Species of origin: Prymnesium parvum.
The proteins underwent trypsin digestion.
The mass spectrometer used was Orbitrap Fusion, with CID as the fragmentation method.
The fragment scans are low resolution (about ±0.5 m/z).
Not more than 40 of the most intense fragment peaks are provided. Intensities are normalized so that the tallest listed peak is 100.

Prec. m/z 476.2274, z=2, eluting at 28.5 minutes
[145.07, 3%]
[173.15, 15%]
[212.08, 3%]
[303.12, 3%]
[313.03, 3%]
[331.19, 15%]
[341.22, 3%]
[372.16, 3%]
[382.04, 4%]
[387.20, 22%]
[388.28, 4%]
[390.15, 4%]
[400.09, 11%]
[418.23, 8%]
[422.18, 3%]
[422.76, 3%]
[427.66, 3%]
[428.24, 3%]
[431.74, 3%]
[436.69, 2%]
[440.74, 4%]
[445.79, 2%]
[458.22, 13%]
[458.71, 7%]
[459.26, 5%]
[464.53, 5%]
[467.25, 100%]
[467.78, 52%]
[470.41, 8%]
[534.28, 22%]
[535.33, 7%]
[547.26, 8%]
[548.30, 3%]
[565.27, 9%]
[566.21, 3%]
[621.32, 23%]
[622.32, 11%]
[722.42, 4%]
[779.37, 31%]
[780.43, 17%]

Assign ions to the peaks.
387.20 y3
534.28 y4
621.32 y5
722.42 y6
779.37 y7
440.74 y8^2
173.15 b2
331.19 b4
418.23 b5
565.27 b6
212.08 b3-H2O
547.26 b6-H2O
145.07 a2
467.25 precursor-H2O^2
388.28 y3+i
535.33 y4+i
548.30 b6-H2O+i
566.21 b6+i
622.32 y5+i
780.43 y7+i

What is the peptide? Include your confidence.
1. ATGTSFPDR	firm

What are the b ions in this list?
b2, b4, b5 and b6.

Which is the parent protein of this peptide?
AAA+ ATPase domain-containing protein (AB1Y20_006266, A0AB34J1D8), residues 450 to 458.